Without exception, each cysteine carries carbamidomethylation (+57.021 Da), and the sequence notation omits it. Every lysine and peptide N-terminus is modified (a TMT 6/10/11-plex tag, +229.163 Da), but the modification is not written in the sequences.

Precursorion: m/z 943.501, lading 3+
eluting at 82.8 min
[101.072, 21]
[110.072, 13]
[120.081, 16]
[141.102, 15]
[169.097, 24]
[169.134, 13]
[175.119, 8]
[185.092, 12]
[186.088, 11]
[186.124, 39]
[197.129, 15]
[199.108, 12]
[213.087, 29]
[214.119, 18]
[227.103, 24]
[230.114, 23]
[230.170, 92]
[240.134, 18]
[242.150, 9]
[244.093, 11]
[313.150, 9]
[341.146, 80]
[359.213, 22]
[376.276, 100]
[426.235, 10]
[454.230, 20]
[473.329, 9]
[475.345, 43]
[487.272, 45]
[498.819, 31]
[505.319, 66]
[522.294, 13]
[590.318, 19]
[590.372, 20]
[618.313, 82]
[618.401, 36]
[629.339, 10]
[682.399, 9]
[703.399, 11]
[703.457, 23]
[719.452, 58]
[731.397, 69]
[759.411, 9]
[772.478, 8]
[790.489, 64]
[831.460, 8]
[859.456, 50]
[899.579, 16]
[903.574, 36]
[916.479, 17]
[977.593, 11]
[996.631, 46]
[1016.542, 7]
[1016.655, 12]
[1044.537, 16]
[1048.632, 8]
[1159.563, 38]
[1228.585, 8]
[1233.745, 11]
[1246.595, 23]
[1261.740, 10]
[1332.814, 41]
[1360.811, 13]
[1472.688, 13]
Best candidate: EQMIQGQDSPEPDQLLATLEK 0.99
Mods: only the fixed ones; Elemental formula: C116[13C]8H204N28[15N]2O42S; Intensity explained: 68%; Bonds covered: 17 of 20; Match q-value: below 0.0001; Protein's organism: Mus musculus
Labelled peaks: 376.276 y1; 230.170 tag ion; 618.313 b3; 341.146 internal PDQ; 731.397 b4; 505.319 y2; 790.489 y5; 719.452 y4; 859.456 b5; 487.272 b2; 1159.563 b8; 618.401 y3; 903.574 y6; 213.087 internal PD; 227.103 internal PE; 1246.595 b9; 359.213 b1; 101.072 immonium Q; 454.230 internal PDQL; 590.318 a3; 916.479 b6; 1044.537 b7; 1472.688 b11; 199.108 internal PE-CO; 1016.655 y7; 185.092 internal SP; 244.093 internal QD; 186.088 internal QG; 703.399 a4; 242.150 internal IQ; 831.460 a5; 772.478 y5-H2O; 1228.585 b9-H2O; 1016.542 a7

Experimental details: The specimen is from Mus musculus. Experimental condition: material: skeletal muscle. The proteins underwent trypsin digestion. The mass spectrometer used for acquisition was Q Exactive HF.